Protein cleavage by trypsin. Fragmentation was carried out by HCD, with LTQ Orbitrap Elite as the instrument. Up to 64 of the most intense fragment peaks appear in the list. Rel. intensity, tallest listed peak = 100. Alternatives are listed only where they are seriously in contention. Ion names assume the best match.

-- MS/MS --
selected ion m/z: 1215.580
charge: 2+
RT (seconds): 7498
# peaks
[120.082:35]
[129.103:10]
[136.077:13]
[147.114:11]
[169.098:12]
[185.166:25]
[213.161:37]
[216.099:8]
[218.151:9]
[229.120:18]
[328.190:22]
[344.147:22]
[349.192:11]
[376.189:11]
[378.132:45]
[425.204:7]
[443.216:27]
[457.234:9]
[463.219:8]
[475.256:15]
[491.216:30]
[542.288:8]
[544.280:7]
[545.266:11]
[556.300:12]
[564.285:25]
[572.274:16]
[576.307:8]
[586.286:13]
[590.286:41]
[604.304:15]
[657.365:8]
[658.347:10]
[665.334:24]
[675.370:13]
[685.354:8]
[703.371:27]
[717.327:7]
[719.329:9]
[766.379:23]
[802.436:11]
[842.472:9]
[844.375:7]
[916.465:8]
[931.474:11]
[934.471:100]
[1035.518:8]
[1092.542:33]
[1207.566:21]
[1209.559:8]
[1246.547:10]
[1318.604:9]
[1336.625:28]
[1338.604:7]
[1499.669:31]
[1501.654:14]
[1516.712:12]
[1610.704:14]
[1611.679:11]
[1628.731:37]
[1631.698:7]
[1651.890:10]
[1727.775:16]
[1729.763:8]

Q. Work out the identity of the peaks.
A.
m/z 147.114: y1 +K
m/z 218.151: y2 +A
m/z 349.192: y3 +M
m/z 564.285: y5 +SQ
m/z 665.334: y6 +T
m/z 766.379: y7 +T
m/z 934.471: y9 +PA
m/z 1035.518: y10 +T
m/z 1092.542: y11 +G
m/z 1207.566: y12 +D
m/z 1336.625: y13 +E
m/z 1499.669: y14 +Y
m/z 1628.731: y15 +E
m/z 1727.775: y16 +V
m/z 213.161: b2 +VL
m/z 475.256: b4 +FD
m/z 590.286: b5 +D
m/z 703.371: b6 +L
m/z 802.436: b7 +V
m/z 931.474: b8 +E
m/z 1338.604: b11 +YED
m/z 129.103: y1-H2O
m/z 916.465: y9-H2O
m/z 1318.604: y13-H2O
m/z 1610.704: y15-H2O
m/z 1611.679: y15-NH3
m/z 572.274: b5-H2O
m/z 685.354: b6-H2O
m/z 185.166: a2
m/z 675.370: a6
m/z 169.098: int. PA
m/z 216.099: int. SQ
m/z 229.120: int. DL
m/z 328.190: int. DLV
m/z 344.147: int. DDL
m/z 376.189: int. LFD
m/z 378.132: int. FDD
m/z 443.216: int. DDLV
m/z 457.234: int. DLVE
m/z 491.216: int. LFDD
m/z 586.286: int. PATTSQ
m/z 120.082: imm. F
m/z 136.077: imm. Y

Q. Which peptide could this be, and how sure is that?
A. VLFDDLVEYEDGTPATTSQMAK (99%)

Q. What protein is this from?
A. Cytochrome b-c1 complex catalytic subunit, mitochondrial (CYT1, A0A1D8PHA3), residues 209 to 230.

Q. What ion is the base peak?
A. The annotation at m/z 934.471 is y9, which stands for the last 9 residues (PATTSQMAK), charge 1+.

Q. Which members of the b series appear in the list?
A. b2, b4, b5, b6, b7, b8 and b11.

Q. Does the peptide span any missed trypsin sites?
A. None present.